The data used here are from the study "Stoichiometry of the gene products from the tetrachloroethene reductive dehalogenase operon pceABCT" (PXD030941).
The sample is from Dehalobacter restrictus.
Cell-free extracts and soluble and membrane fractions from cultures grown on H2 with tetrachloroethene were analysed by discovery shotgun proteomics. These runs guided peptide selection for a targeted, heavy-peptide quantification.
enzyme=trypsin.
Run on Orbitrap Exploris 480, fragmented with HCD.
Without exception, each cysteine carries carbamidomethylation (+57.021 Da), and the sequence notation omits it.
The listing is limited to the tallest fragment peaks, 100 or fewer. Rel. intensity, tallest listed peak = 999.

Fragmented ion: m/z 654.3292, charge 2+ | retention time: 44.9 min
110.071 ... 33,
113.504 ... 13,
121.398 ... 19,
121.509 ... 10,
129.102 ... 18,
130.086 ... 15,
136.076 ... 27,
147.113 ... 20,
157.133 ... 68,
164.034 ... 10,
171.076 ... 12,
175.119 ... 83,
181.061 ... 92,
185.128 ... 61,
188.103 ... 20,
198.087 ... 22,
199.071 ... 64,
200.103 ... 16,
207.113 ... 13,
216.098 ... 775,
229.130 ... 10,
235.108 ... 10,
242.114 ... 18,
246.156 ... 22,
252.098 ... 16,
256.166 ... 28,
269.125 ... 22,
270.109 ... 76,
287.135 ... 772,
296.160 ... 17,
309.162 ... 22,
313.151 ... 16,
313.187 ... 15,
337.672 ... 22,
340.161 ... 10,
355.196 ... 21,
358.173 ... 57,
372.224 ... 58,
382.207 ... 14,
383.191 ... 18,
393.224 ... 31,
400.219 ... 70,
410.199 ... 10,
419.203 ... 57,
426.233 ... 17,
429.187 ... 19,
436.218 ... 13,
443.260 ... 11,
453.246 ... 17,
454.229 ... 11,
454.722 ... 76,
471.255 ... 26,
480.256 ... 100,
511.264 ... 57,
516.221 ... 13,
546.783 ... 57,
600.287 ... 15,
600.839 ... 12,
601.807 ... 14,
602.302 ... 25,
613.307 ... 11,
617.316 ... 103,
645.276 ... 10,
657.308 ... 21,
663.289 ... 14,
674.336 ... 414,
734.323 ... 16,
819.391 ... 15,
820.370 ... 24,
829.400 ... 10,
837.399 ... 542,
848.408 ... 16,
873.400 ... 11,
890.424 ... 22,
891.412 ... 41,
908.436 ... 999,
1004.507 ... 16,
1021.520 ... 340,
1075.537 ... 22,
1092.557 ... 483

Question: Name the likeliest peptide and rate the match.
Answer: SQAIAYGHSFAR
Posterior probability: 99%
Alternatives: none close

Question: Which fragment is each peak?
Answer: y1 (175.119), y2 (246.156), y3 (393.224), y4 (480.256), y5 (617.316), y6 (674.336), y6²⁺ (337.672), y7 (837.399), y7²⁺ (419.203), y8 (908.436), y8²⁺ (454.722), y9 (1021.520), y9²⁺ (511.264), y10 (1092.557), y10²⁺ (546.783), b2 (216.098), b3 (287.135), b4 (400.219), b5 (471.255), y2-NH3 (229.130), y5-NH3 (600.287), y6-NH3 (657.308), y7-H2O (819.391), y7-NH3 (820.370), y7-H2O²⁺ (410.199), y8-H2O (890.424), y8-NH3 (891.412), y10-NH3 (1075.537), y11-H2O²⁺ (601.807), y11-NH3²⁺ (602.302), b2-H2O (198.087), b2-NH3 (199.071), b3-H2O (269.125), b3-NH3 (270.109), b4-H2O (382.207), b4-NH3 (383.191), b5-H2O (453.246), b5-NH3 (454.229), a2 (188.103), a4 (372.224), a5 (443.260), AI-CO internal (157.133), AI internal (185.128), QA internal (200.103), AY-CO internal (207.113), AY internal (235.108), AIA internal (256.166), QAI internal (313.187), AYGH internal (429.187), imm(H) (110.071), imm(Y) (136.076)

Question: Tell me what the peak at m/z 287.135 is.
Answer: What appears at m/z 287.135 is b3, namely the first 3 residues (SQA), charge 1+.